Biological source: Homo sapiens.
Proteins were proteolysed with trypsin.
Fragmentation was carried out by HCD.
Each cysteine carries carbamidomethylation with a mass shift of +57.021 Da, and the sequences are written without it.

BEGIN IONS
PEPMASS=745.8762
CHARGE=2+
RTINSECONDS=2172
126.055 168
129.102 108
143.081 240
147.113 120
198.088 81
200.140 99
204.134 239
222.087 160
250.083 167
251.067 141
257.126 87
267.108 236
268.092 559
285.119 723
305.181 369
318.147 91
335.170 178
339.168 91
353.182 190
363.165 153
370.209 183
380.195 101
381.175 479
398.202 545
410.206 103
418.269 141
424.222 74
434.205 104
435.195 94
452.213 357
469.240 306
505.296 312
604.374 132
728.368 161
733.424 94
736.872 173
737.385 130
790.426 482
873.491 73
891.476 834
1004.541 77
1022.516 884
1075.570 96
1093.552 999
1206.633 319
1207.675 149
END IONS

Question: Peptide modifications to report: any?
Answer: Modified: yes (acetylation on the N-terminus).

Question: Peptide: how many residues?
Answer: Its length is 14 residues.

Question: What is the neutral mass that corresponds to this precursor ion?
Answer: Subtract 1.00728 from the m/z and multiply the result by 2: 1489.738 Da.

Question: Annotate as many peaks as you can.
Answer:
- y1-18, 129.10
- a1, 143.08
- y1, 147.11
- y2, 204.13
- a2, 257.13
- b2-18, 267.11
- b2-17, 268.09
- b2, 285.12
- y3, 305.18
- a3, 370.21
- b3-18, 380.20
- b3-17, 381.18
- b3, 398.20
- y4, 418.27
- b4-17, 452.21
- b4, 469.24
- y5, 505.30
- p-18^2, 736.87
- y8, 790.43
- y9, 891.48
- y10, 1022.52
- y11, 1093.55
- y12, 1206.63

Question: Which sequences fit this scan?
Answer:
  (ac)-QNLAMTGEVSLTGK [0.99]

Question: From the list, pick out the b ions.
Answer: b2, b3 and b4.

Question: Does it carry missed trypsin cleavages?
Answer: Zero missed sites.